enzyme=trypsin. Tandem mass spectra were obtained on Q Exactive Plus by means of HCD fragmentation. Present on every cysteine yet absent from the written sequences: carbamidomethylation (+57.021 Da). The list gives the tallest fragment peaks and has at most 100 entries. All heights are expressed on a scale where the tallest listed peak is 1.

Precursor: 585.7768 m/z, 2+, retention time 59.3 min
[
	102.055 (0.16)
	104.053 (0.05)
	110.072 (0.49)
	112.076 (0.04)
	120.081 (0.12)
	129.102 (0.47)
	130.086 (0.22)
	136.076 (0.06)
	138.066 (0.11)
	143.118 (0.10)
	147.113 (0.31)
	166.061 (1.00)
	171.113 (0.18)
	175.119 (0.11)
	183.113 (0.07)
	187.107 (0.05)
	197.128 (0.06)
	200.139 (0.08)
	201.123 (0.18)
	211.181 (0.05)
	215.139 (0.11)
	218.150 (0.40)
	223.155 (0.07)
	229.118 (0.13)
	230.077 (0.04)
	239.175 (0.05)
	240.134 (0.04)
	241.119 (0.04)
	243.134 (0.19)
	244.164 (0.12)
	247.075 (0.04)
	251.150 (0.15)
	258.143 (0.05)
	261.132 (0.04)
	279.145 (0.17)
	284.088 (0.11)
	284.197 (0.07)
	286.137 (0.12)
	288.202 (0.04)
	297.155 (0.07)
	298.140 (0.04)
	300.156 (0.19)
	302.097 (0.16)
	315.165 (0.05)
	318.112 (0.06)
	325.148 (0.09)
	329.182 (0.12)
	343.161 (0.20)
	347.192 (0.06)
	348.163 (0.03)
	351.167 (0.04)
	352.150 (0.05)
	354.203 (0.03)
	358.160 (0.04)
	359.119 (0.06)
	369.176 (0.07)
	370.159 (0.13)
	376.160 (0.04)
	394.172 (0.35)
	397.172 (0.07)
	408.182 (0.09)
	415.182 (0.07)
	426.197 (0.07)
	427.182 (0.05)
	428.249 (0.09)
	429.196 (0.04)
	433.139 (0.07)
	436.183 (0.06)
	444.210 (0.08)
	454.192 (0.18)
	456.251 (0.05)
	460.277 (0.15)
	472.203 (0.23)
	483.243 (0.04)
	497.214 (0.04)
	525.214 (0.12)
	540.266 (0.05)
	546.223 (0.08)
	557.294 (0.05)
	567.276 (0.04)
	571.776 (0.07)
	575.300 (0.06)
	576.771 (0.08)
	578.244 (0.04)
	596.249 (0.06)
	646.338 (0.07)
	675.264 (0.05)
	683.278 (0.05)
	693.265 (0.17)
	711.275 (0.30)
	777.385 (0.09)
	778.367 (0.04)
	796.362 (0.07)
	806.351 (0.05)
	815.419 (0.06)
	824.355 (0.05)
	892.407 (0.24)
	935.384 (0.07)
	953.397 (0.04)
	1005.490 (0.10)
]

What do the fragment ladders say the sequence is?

A neutral mass of 1169.539 Da follows from the precursor at m/z 585.7768 with charge 2+.

y ions in order from the C-terminus, measured from water plus a proton (19.018):
y1 147.113: +128.095 = K
y2 218.150: +71.037 = A
y3 347.192: +129.042 = E
y4 460.277: +113.085 = L/I
y5 575.300: +115.023 = D
y6 646.338: +71.038 = A
y7 777.385: +131.047 = M
y8 892.407: +115.022 = D
y9 1005.490: +113.083 = L/I
Final y -> MH+: 165.06 = H with the terminal +27.99

The b ions, taken from the N-terminus, build up from a proton (1.007):
b1 166.061: +165.054 = H with the terminal +27.99
b2 279.145: +113.084 = L/I
b3 394.172: +115.027 = D
b4 525.214: +131.042 = M
b5 596.249: +71.035 = A
b6 711.275: +115.026 = D
b7 824.355: +113.080 = L/I
b8 953.397: +129.042 = E
Taking water and the last b ion from MH+ leaves 199.14 = a gap (could be A + K, in either order)

Assigned peptide [Formyl]-HLDMADLEAK, theoretical mass 1169.539 Da. The steps do not tell L from I, so the letters chosen there are not shown by the ladders.

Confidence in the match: 90%
Annotated peaks:
imm. E	102.055
imm. M	104.053
imm. H	110.072
y1-18	129.102
y1-17	130.086
a1	138.066
y1	147.113
b1	166.061
y2-18	200.139
y2-17	201.123
internal LE-28	215.139
y2	218.150
internal LD	229.118
internal LE	243.134
internal DM	247.075
a2	251.150
b2-18	261.132
b2	279.145
internal ADL	300.156
internal DMA	318.112
y3-18	329.182
y3	347.192
internal DLE	358.160
b3-18	376.160
b3	394.172
internal ADLE	429.196
internal DMAD	433.139
y4	460.277
a4	497.214
b4	525.214
y5-18	557.294
y5	575.300
p-18^2	576.771
b5-18	578.244
b5	596.249
y6	646.338
a6	683.278
b6-18	693.265
b6	711.275
y7	777.385
a7	796.362
b7-18	806.351
b7	824.355
y8	892.407
b8-18	935.384
b8	953.397
y9	1005.490